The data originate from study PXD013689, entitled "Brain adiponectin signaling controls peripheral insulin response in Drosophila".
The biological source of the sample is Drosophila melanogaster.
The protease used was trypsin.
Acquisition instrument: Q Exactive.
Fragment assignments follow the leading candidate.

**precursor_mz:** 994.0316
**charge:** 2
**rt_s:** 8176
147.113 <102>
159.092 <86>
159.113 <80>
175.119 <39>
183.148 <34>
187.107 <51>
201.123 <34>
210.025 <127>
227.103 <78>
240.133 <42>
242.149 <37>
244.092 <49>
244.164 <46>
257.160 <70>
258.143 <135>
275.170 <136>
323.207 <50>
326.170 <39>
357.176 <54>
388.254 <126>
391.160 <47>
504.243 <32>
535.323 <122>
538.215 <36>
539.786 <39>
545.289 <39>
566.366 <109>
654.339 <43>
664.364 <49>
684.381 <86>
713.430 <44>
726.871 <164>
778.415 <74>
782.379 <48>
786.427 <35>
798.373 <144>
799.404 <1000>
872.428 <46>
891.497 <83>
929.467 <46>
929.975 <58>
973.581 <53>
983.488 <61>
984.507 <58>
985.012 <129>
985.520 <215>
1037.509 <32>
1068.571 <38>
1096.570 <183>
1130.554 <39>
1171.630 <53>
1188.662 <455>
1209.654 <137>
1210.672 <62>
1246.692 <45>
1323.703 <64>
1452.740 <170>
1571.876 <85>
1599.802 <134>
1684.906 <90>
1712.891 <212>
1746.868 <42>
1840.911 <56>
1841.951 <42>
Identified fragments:
m/z 147.113: y1
m/z 275.170: y2
m/z 388.254: y3
m/z 535.323: y4
m/z 664.364: y5
m/z 778.415: y6
m/z 891.497: y7
m/z 1188.662: y10
m/z 684.381: b7
m/z 799.404: b8
m/z 983.488: b10
m/z 1096.570: b11
m/z 1209.654: b12
m/z 1323.703: b13
m/z 1452.740: b14
m/z 726.871: b14++
m/z 1599.802: b15
m/z 1712.891: b16
m/z 257.160: y2-H2O
m/z 258.143: y2-NH3
m/z 1171.630: y10-NH3
m/z 782.379: b8-NH3
m/z 539.786: b11-H2O++
m/z 1068.571: a11
m/z 1684.906: a16
m/z 985.520: precursor-NH3++
m/z 201.123: internal SI
m/z 242.149: internal LQ
m/z 244.092: internal NE
m/z 326.170: internal LDP
m/z 357.176: internal LNE
m/z 391.160: internal NEF
m/z 504.243: internal LNEF
m/z 654.339: internal PSILNE
Candidates, best first: {"RTANAGLDPSILNEFLQK": "very high"}
Mods: none
Formula: C87H143N25O28
Precursor error: -2.4 ppm
Bonds covered: 10 of 17
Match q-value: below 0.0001
Organism: Drosophila melanogaster
Neutral mass: 1986.049 Da
Order taken from the database: R1-L7, P9-S10